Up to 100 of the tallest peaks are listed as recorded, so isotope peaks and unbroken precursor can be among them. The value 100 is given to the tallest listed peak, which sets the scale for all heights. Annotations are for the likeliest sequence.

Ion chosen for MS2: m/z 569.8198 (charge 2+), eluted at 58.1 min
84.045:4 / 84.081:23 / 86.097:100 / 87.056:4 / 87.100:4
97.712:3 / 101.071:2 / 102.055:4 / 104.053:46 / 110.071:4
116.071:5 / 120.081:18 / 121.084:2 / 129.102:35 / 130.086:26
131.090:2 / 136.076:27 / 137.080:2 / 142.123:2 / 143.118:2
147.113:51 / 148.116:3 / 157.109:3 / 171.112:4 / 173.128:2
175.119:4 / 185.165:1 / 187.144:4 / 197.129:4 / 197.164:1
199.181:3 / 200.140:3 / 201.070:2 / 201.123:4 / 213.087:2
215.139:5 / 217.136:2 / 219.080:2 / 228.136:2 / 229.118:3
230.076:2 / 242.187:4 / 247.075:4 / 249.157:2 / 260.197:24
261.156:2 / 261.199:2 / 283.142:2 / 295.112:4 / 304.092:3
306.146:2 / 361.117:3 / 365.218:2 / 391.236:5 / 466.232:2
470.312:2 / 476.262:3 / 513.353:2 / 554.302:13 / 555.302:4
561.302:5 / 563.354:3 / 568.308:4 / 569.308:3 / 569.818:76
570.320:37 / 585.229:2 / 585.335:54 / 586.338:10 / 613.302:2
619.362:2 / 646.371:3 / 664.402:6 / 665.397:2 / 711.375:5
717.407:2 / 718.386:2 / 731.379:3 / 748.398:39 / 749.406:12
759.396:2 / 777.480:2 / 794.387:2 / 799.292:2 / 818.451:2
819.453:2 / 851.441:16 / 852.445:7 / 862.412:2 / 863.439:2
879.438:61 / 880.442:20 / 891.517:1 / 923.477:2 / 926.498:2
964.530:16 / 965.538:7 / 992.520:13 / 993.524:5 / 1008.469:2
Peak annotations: {"84.081": "imm(K-NH3)", "86.097": "imm(L/I)", "87.100": "imm(L/I) M+1", "104.053": "imm(M)", "129.102": "y1-H2O", "130.086": "y1-NH3", "131.090": "y1-NH3 M+1", "136.076": "imm(Y)", "137.080": "imm(Y) M+1", "147.113": "y1", "148.116": "y1 M+1", "173.128": "int SL-CO", "201.123": "int SL", "229.118": "int LD", "242.187": "y2-H2O", "260.197": "y2", "261.199": "y2 M+1", "295.112": "int YM", "391.236": "y3", "470.312": "b4", "554.302": "y4", "555.302": "y4 M+1", "561.302": "precursor-NH3^2", "569.818": "precursor^2", "570.320": "precursor^2 M+1", "585.335": "b5", "586.338": "b5 M+1", "731.379": "b6-NH3", "748.398": "b6", "749.406": "b6 M+1", "851.441": "a7", "852.445": "a7 M+1", "862.412": "b7-NH3", "879.438": "b7", "880.442": "b7 M+1", "964.530": "a8", "965.538": "a8 M+1", "992.520": "b8", "993.524": "b8 M+1"}
Sequence: RSLLDYMIK [0.99]
Formula: C51H87N13O14S; Calculated mass: 1137.6216 Da; Mass error: +3.0 ppm; Explained intensity: 82%; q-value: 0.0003; Measured neutral mass: 1137.625 Da; Stretches of unproven order: R1-L4

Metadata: Sample species: Maribacter sp. MAR_2009_72. The study asks how particle-associated Maribacter strains degrade laminarin without a canonical polysaccharide utilization locus. Maribacter sp. MAR_2009_72 was grown on limiting casamino acids alone or with added laminarin, glucose or galactose, in triplicate cultures, and whole-cell proteomes were compared. Recorded for this sample: strain: MAR_2009_72 (DSM 29384); material: cells; medium: HaHa_100V with 0.3 g/L casamino acids; treatment: galactose; dose: 2 g/L; time: harvest at OD600 0.25. Protease: trypsin. Instrument and fragmentation method: Q Exactive HF, HCD.